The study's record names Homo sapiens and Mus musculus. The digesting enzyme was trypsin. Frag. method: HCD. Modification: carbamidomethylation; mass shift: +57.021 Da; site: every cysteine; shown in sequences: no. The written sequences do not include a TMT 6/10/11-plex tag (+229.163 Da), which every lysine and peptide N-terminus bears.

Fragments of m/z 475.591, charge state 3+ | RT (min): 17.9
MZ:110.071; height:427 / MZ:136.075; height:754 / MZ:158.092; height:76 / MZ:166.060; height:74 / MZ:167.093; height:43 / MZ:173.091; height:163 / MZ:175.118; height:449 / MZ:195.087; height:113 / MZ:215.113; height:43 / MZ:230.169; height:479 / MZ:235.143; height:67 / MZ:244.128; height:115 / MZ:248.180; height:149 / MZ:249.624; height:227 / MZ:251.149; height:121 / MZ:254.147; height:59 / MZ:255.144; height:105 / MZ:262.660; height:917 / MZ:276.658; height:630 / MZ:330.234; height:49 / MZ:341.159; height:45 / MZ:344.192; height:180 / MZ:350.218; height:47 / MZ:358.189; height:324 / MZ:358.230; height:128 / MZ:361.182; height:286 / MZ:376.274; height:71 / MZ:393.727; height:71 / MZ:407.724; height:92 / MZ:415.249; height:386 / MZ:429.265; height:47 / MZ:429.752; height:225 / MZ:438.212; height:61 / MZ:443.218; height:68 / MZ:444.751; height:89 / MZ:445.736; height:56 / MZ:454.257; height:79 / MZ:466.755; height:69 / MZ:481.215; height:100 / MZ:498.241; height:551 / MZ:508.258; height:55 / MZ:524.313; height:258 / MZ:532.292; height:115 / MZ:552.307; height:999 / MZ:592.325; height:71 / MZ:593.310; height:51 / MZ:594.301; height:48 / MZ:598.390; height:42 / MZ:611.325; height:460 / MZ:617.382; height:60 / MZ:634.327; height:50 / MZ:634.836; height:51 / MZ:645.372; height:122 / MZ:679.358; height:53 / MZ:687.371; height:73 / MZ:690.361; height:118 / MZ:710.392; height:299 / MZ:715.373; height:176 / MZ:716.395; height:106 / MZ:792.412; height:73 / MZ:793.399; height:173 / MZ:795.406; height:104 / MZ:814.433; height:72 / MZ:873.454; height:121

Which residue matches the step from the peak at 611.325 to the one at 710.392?
The match is valine (V): gap 99.067, residue mass 99.068.

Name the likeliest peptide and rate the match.
QGHYVIHGER
Posterior probability: 99%
Competing matches: n/a

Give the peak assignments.
immonium H (110.071) | immonium Y (136.075) | y1-NH3 (158.092) | int(GH-CO) (167.093) | y1 (175.118) | int(GH) (195.087) | cleaved tag (230.169) | y4++ (249.624) | int(IH) (251.149) | b3++ (276.658) | a1 (330.234) | int(VIH) (350.218) | b4++ (358.189) | b1 (358.230) | y3 (361.182) | b5++ (407.724) | b2 (415.249) | y4-NH3 (481.215) | y4 (498.241) | a3 (524.313) | b3 (552.307) | y5-H2O (593.310) | y5-NH3 (594.301) | y5 (611.325) | a4 (687.371) | y6 (710.392) | b4 (715.373) | b5 (814.433) | y7 (873.454)

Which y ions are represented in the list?
y1, y3, y4, y5, y6 and y7.

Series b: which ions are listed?
b1, b2, b3, b4 and b5.